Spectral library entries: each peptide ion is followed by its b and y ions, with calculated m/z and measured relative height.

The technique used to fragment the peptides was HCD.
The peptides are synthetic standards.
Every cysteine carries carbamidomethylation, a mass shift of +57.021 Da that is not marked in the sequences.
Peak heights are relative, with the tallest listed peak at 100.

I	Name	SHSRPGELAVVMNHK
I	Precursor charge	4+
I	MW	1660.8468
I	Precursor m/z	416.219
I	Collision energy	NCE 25
#peak_mz  intensity  label
468.231  100  b4
529.255  42  y4
432.720  37  b8++
517.773  34  b10++
628.324  23  y5
935.469  16  b9
398.215  15  y3
314.665  10  y5++
225.098  9  b2
147.113  8  y1
376.178  8  b7++
265.131  6  y4++
284.172  6  y2
479.926  4  y13+++
567.307  4  b11++
864.432  4  b8
364.200  3  y6++
727.392  3  y6
751.348  3  b7
399.718  2  y7++
525.612  2  y14+++
1034.538  2  b10

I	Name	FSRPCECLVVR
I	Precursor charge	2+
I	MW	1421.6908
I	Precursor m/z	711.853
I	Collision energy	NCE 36
#peak_mz  intensity  label
1032.496  100  y8
175.119  79  y1
516.752  30  y8++
391.209  27  b3
1050.450  26  b8
937.365  22  b7
1149.518  22  b9
469.186  16  b7++
935.444  15  y7
775.413  8  y6
646.370  7  y5
777.335  7  b6
1248.586  7  b10
486.340  5  y4
235.108  4  b2
575.263  4  b9++

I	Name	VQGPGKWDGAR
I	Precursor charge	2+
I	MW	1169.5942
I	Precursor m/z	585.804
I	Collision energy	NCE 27
#peak_mz  intensity  label
472.241  100  y9++
943.474  82  y9
228.134  32  b2
303.178  31  y3
536.270  30  y10++
604.284  21  y5
886.453  20  y8
868.431  16  b8
443.730  15  y8++
285.156  12  b3
175.119  6  y1
418.204  5  y4
789.400  5  y7
567.325  4  b6
732.379  4  y6
463.230  2  b9++
996.490  1  b10

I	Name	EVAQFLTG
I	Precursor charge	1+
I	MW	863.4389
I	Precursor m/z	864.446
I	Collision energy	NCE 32
#peak_mz  intensity  label
575.282  100  b5
428.214  96  b4
229.118  81  b2
300.155  47  b3
177.087  34  y2
688.366  14  b6

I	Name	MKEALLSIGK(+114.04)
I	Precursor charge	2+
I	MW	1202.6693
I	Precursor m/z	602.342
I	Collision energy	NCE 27
#peak_mz  intensity  label
318.177  100  y2
518.293  67  y4
686.391  49  b6
261.156  41  y1
631.377  31  y5
944.541  28  y8
431.261  26  y3
573.307  26  b5
886.507  23  b8
260.143  18  b2
773.423  17  b7
389.185  12  b3
744.461  12  y6
815.499  11  y7
943.528  10  b9
460.222  8  b4
536.822  8  y9++
1072.636  6  y9